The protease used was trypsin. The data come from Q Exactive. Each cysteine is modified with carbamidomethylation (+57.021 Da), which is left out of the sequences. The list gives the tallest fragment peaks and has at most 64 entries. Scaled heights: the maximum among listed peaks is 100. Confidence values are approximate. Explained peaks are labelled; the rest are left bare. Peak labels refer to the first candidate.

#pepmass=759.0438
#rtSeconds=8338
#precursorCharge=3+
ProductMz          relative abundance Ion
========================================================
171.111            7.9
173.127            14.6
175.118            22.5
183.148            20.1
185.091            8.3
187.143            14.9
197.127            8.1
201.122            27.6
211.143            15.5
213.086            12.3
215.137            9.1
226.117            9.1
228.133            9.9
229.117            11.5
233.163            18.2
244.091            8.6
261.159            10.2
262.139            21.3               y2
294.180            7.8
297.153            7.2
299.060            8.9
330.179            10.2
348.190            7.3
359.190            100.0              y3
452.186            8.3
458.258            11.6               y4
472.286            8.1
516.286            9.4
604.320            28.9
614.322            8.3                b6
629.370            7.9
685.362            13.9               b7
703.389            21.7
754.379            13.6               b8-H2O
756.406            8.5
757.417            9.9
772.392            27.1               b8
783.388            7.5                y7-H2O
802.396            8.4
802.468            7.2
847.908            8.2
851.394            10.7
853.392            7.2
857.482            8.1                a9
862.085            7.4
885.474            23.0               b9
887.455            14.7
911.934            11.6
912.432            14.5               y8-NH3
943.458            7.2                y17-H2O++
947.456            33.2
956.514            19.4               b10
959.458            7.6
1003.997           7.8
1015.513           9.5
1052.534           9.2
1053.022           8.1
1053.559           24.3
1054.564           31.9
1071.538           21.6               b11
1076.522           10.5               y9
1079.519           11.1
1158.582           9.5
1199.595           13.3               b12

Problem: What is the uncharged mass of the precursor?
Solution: Neutral mass: 2274.110 Da; formula: (m/z − 1.00728) × 3.

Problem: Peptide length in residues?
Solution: A total of 21 residues.

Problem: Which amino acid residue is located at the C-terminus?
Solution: The residue is lysine (K).

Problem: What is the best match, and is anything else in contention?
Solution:
#1 TGRGEIASLADQFQDDLVPDK [99%]
Further peaks fit a co-eluting peptide: FINDQYEAYLQEEININR/3 at m/z 758.03, with 175.12 is y1; 261.16 is b2; 516.29 is y4; 629.37 is y5; 887.46 is y7; 1015.51 is y8